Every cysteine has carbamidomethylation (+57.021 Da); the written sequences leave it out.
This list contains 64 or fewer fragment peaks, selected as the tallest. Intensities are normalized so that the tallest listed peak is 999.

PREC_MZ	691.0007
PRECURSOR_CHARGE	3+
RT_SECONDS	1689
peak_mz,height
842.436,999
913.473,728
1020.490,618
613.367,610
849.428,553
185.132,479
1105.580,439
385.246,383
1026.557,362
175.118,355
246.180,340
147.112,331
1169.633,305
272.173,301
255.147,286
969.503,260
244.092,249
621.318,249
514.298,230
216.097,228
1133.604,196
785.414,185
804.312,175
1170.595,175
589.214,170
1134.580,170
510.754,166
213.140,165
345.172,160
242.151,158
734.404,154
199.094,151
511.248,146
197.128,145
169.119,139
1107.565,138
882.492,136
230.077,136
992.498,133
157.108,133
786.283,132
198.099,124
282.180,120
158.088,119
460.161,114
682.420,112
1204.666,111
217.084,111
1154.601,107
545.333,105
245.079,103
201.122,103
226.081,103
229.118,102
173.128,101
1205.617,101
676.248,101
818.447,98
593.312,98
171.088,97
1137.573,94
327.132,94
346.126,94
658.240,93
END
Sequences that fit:
#1 NETDESQIQLAGGDVELPR (confidence 0.99)
PTMs: none; Elemental formula: C85H139N25O35; Precursor error: -3.0 ppm; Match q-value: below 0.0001; From protein: Complexin-3 (Cplx3, Q8R1B5); Residues the ladder does not order: N1-E2, T3-D4, Q7-I8, G13-D14, E16-L17
Interpreted peaks: 157.108 -> y1-H2O, 175.118 -> y1, 201.122 -> int VE-CO, 216.097 -> a2, 217.084 -> int TD, 226.081 -> b2-H2O, 229.118 -> int VE, 230.077 -> int GGD, 242.151 -> int QI, 244.092 -> b2, 245.079 -> int DE, 255.147 -> y2-NH3, 272.173 -> y2, 327.132 -> b3-H2O, 346.126 -> int ETD, 460.161 -> b4, 514.298 -> y4, 589.214 -> b5, 613.367 -> y5, 658.240 -> b6-H2O, 676.248 -> b6, 785.414 -> y7, 786.283 -> b7-H2O, 842.436 -> y8, 913.473 -> y9, 1026.557 -> y10, 1154.601 -> y11

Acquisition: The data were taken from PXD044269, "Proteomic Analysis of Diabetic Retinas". The sample comes from Mus musculus. Sample details: strain: C57BL/6J; material: retina; extract: global proteome (no glycan enrichment). Digestion of the proteins employed trypsin. MS used: LTQ Orbitrap Velos.